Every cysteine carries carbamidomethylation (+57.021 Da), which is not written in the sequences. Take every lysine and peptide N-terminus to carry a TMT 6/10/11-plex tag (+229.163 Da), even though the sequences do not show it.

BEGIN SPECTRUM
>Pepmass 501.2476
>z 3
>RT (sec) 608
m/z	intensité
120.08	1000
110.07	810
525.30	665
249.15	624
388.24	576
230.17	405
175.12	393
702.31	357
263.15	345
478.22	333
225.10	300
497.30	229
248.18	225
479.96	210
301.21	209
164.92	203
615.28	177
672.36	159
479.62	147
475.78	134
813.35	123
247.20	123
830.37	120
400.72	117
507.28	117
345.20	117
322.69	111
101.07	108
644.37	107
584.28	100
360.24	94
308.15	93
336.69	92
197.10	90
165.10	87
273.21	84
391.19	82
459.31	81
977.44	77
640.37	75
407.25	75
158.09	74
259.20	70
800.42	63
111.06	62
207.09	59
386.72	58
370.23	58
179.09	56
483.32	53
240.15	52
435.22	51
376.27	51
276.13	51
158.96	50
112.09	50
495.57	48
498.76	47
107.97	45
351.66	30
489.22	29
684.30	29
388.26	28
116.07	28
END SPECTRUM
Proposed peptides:
1) ASHFQSHSSER | 0.99
PTMs: only the fixed ones
Molecular formula: C60[13C]4H97N20[15N]O21
Precursor error: -4.2 ppm
Intensity explained: 73%
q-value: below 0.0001
Protein's organism: Homo sapiens
Observed mass: 1500.721 Da
Order taken from the database: S9-E10
Explained peaks: 101.07 immonium Q | 110.07 immonium H | 112.09 immonium R-NH3 | 120.08 immonium F | 158.09 y1-NH3+ | 175.12 y1+ | 197.10 int SH-CO | 207.09 int SH-H2O | 225.10 int SH | 230.17 tag ion | 263.15 b3++ | 273.21 a1+ | 276.13 int FQ | 301.21 b1+ | 308.15 y5++ | 336.69 b4++ | 351.66 y6++ | 360.24 a2+ | 370.23 b2-H2O+ | 388.24 b2+ | 391.19 y3+ | 400.72 b5++ | 435.22 b6-H2O++ | 478.22 y4+ | 489.22 y8++ | 495.57 parent-NH3+++ | 497.30 a3+ | 507.28 b3-H2O+ | 525.30 b3+ | 615.28 y5+ | 644.37 a4+ | 672.36 b4+ | 684.30 y6-H2O+ | 702.31 y6+ | 800.42 b5+ | 813.35 y7-NH3+ | 830.37 y7+ | 977.44 y8+

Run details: The biological source of the sample is Mus musculus. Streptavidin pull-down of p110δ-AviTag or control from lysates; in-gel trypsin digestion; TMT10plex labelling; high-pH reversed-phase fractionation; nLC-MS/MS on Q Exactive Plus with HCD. Sample conditions: material: CD4+ T cell blasts; extract: streptavidin affinity purification; mixed: p110δ-AviTag vs control pull-down, unstimulated vs TCR-stimulated. Protease: trypsin. The spectra come from Q Exactive Plus, and fragmentation was by HCD.